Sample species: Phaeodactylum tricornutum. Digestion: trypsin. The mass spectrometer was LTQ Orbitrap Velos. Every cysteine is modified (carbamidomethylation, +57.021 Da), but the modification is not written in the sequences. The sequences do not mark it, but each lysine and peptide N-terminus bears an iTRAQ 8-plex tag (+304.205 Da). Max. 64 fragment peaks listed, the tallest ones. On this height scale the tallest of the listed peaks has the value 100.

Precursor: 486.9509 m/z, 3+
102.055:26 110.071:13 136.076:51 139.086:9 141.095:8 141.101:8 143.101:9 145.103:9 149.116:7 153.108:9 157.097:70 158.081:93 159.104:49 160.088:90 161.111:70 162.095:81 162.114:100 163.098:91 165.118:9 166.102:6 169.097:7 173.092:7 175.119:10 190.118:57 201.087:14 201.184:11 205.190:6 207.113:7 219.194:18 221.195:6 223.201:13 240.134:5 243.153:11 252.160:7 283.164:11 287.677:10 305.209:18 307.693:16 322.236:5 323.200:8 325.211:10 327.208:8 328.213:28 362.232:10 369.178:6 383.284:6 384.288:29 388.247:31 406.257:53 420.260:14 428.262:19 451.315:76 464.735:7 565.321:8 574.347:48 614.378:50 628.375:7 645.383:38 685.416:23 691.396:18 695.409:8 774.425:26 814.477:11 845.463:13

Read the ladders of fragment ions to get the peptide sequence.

The precursor's neutral mass is 1457.831 Da, given m/z 486.9509 and charge 3+.

y ions: C-terminus first, starting mass water plus a proton (19.018):
y1 451.315: +432.297 = K(+304.21)
y2 614.378: +163.063 = Y
y3 685.416: +71.038 = A
Last y ion to MH+: 773.42 = an open gap

b series, N-terminal residue first, counted from a proton (1.007):
b1 406.257: +405.250 = T with the terminal +304.21
b3 574.347: +168.090 = a gap (could be A + P, in either order)
b4 645.383: +71.036 = A
b5 774.425: +129.042 = E
b6 845.463: +71.038 = A
Remaining mass between the last b ion and MH+ - H2O: 595.36 = a gap (could be K(+304.21) + Y, in either order)

Result: T<168.090>AEAYK, incomplete where a mass is shown.

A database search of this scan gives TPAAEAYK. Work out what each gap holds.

PA accounts for the 168.090 gap (calc. 168.090).
Its calculated mass is 1457.834 Da, and the precursor gives 1457.831.

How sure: firm
What each peak is: 102.055 [Imm-E]; 136.076 [Imm-Y]; 240.134 [int(PAA)]; 305.209 [intact tag]; 307.693 [y2++]; 406.257 [b1]; 451.315 [y1]; 574.347 [b3]; 614.378 [y2]; 645.383 [b4]; 685.416 [y3]; 774.425 [b5]; 845.463 [b6]